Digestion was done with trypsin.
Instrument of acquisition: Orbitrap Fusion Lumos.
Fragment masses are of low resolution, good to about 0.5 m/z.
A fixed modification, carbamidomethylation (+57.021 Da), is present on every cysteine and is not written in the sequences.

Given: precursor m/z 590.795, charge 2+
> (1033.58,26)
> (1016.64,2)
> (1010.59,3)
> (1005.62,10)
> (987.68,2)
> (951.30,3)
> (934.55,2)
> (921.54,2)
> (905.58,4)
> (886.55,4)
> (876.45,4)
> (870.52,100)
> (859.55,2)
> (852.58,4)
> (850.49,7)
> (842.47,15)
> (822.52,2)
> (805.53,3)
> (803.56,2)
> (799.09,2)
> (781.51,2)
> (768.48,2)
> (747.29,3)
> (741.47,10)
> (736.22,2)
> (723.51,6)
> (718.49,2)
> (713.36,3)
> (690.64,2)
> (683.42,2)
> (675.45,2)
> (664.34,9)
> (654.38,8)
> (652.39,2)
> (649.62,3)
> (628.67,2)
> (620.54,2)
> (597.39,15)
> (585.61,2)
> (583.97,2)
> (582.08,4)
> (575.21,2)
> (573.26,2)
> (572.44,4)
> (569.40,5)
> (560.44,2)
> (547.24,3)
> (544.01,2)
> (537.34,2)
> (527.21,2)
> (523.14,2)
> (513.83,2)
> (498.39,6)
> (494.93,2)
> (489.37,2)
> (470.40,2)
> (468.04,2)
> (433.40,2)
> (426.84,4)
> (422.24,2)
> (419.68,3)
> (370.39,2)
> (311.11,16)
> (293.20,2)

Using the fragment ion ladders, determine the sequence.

The 2+ precursor ion, m/z 590.795, has neutral mass 1179.575 Da.

Stepping through the y ions from the C-terminus, beginning from water plus a proton (19.018):
y2 311.11: +292.09 = a gap that could be E + Y
y4 527.21: +216.10 = a gap that could be D + T, or E + S
y 683.42: +156.21 = a gap that could be R, or G + V
From the final y ion to the whole peptide (MH+): 497.16 = a gap, not read here

Beginning at a proton (1.007), read the b ions from the N-terminus:
b 498.39: +497.38 = a gap, not read here
b 597.39: +99.00 = V
b 654.38: +56.99 = G
b 741.47: +87.09 = S
b 870.52: +129.05 = E
b 1033.58: +163.06 = Y
Remainder from the last b ion to MH+ minus water: 128.99 = E

That gives [497.38]VGSEYE; these steps do not settle the rest.

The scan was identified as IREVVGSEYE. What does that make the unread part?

IREV weighs 497.296, for the gap of 497.38.
Peptide mass: 1179.577 Da (calculated).

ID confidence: 0.99
Peak identities:
mz,ion
293.20,y2-18
311.11,y2
422.24,y3-18
498.39,b4
527.21,y4
569.40,a5
597.39,b5
654.38,b6
683.42,y6
723.51,b7-18
741.47,b7
842.47,a8
852.58,b8-18
870.52,b8
1005.62,a9
1033.58,b9